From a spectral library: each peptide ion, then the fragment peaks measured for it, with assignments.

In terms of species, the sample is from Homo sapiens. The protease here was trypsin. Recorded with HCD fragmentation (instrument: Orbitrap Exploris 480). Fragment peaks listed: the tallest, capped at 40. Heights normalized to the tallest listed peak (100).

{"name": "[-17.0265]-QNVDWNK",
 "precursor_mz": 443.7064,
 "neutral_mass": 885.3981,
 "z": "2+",
 "mass": [120.0808, 129.1022, 130.0654, 130.0860, 136.0758, 143.1177, 147.1128, 159.0917, 169.0965, 169.1335, 173.1286, 175.1195, 181.0607, 187.1440, 197.1282, 209.0553, 209.0914, 215.1025, 226.0822, 226.1186, 244.1295, 244.1652, 261.1557, 274.1185, 280.1292, 284.1028, 297.1559, 301.1296, 302.1133, 325.1503, 377.1449, 430.2095, 447.2354, 490.3012, 490.4950, 547.3336, 562.2614, 601.3579, 661.3318, 662.3577],
 "ab": [22, 100, 23, 21, 8, 11, 34, 50, 11, 12, 8, 8, 24, 18, 28, 12, 9, 10, 43, 19, 27, 10, 82, 21, 62, 19, 36, 8, 26, 14, 29, 13, 51, 13, 11, 8, 80, 13, 15, 17],
 "assignment": ["", "y1-H2O", "", "y1-NH3", "", "", "y1", "immonium W", "", "", "", "", "", "", "", "b2-NH3", "", "int. VD", "b2", "", "y2-NH3", "", "y2", "int. DW-CO", "", "", "a3", "int. WN", "int. DW", "b3", "", "y3-NH3", "y3", "", "", "", "y4", "", "y5", ""]}
Estimated probability: 0.99